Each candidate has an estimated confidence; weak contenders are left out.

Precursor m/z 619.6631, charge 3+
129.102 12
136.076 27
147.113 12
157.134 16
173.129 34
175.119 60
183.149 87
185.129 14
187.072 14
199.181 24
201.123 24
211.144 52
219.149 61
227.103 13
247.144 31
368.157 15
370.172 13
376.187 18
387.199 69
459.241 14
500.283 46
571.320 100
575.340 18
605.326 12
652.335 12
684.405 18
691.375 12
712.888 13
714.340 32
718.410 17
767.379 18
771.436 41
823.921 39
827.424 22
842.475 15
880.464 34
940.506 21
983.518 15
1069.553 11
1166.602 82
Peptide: PLITEHPELIFNFMR
Reliability: 0.99
Modifications: none; Monoisotopic mass: 1855.9655 Da; Explained intensity: 44%; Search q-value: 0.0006; Precursor neutral mass: 1855.967 Da; Stretches of unproven order: T4-E5, F11-M14
Labelled peaks: 175.119 y1+, 183.149 a2+, 211.144 b2+, 227.103 int(PE), 368.157 int(TEH), 459.241 b8++, 652.335 y10++, 691.375 b6+, 714.340 y5+, 767.379 y12++, 823.921 y13++, 827.424 y6+, 880.464 y14++, 940.506 y7+, 1069.553 y8+, 1166.602 y9+

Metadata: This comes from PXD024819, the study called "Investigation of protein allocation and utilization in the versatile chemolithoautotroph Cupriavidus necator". The biological source of the sample is Cupriavidus necator H16. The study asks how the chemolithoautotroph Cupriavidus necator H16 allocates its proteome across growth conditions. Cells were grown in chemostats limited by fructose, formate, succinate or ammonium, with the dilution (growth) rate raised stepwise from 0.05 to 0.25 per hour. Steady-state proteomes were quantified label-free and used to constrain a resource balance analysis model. Conditions of this sample: strain: H16 (DSM 428); genome: GCA_000009285.2; material: whole cells; setting: chemostat steady state; medium: minimal medium, ammonium limitation (fructose carbon source); dilution rate: 0.20 per hour. The digest was prepared with trypsin. Acquired on Q Exactive HF with HCD.